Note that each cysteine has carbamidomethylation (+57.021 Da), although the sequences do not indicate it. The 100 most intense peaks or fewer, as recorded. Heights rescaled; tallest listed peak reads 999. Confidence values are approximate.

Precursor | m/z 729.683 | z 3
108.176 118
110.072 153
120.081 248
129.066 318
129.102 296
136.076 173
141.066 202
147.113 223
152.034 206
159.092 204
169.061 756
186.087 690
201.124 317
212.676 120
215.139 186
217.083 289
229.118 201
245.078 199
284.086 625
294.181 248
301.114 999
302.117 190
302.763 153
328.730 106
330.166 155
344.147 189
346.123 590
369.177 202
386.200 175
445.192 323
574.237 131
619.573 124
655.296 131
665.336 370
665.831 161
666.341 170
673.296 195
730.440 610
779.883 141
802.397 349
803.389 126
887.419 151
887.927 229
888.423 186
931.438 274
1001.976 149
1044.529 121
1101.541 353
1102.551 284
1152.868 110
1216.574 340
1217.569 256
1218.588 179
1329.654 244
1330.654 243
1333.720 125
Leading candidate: GQDITDEVLDGLEHGQWFK
Confidence: 0.99
Lower-ranked matches: nothing close
Chemical formula: C97H143N25O33
Theoretical neutral mass: 2186.0280 Da
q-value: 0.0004
Precursor neutral mass: 2186.027 Da
Marked peaks: 110.072 (imm H), 120.081 (imm F), 129.102 (y1-H2O), 147.113 (y1), 159.092 (imm W), 169.061 (b2-NH3), 186.087 (b2), 201.124 (internal DI-CO), 215.139 (internal IT), 217.083 (internal TD), 229.118 (internal DI), 245.078 (internal DE), 284.086 (b3-NH3), 294.181 (y2), 301.114 (b3), 302.117 (b3 isotope), 330.166 (internal DIT), 346.123 (internal TDE), 445.192 (internal DITD), 665.336 (y5), 666.341 (y5 isotope), 802.397 (y6), 887.419 (y15^2+), 887.927 (y15^2+ isotope), 888.423 (y15^2+ 2nd isotope), 931.438 (y7), 1044.529 (y8), 1101.541 (y9), 1102.551 (y9 isotope), 1216.574 (y10), 1217.569 (y10 isotope), 1329.654 (y11), 1330.654 (y11 isotope)

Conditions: Digestion protease: trypsin.